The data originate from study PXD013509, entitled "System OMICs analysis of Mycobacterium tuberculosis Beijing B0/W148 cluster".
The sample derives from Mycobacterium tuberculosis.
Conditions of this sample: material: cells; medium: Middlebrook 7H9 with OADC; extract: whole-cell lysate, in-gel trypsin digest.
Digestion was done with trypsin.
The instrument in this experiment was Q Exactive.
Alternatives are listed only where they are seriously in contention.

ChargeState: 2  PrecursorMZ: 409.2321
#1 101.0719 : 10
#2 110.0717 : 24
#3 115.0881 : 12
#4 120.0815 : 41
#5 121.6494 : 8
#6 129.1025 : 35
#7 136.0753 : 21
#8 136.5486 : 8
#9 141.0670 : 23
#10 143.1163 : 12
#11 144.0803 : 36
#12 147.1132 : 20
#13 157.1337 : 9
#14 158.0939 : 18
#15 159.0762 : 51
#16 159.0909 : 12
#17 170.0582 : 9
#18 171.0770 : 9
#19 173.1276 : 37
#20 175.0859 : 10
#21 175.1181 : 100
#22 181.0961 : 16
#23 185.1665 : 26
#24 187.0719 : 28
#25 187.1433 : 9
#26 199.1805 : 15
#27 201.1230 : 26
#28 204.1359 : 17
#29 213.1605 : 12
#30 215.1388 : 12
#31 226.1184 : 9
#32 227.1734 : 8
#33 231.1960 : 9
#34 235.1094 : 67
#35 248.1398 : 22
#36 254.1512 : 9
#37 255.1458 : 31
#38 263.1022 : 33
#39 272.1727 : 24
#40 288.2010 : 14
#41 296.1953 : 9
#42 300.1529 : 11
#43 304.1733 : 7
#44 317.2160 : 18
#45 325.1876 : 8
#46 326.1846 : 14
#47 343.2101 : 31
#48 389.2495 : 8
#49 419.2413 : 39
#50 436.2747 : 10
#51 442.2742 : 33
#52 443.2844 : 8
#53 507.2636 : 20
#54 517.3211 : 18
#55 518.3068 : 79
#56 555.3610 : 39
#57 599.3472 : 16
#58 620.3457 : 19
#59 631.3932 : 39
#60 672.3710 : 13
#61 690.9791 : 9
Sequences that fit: {"DAIVFPR": 0.98}
Modified residues: none; Formula: C38H60N10O10; Precursor error: +0.3 ppm; Bond coverage: 5 of 6; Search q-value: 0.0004; Source protein: tRNA N6-adenosine threonylcarbamoyltransferase (tsaD, P9WHT7); Position in protein: 196-202; Organism: Mycobacterium tuberculosis
What each peak is: Imm-F (120.0815); y1-NH3 (158.0939); a2 (159.0762); y1 (175.1181); b2 (187.0719); y2-NH3 (255.1458); y2 (272.1727); b3 (300.1529); y6-NH3++ (343.2101); y3 (419.2413); y4 (518.3068); y5 (631.3932)